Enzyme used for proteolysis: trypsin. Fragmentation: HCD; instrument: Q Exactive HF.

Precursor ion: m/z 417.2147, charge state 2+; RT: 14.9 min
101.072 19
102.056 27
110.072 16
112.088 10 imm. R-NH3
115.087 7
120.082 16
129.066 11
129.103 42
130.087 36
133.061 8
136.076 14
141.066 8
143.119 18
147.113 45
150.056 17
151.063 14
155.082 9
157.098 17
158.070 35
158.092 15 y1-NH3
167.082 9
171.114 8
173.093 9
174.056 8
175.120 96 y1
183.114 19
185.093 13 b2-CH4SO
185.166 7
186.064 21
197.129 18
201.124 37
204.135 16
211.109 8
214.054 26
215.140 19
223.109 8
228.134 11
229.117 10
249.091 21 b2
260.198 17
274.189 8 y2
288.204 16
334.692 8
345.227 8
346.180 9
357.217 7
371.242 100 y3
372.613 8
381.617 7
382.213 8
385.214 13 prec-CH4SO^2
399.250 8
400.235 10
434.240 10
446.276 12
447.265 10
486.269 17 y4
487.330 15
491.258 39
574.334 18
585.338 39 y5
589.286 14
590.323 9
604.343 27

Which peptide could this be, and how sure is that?
TM(+15.99)VDPVR - very high, 99%

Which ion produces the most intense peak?
The ion y3 gives the peak at m/z 371.242; it corresponds to the last 3 residues (PVR), charge 1+.

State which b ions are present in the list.
b2.

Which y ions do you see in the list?
y1, y2, y3, y4 and y5.

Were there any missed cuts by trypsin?
Missed sites: 0.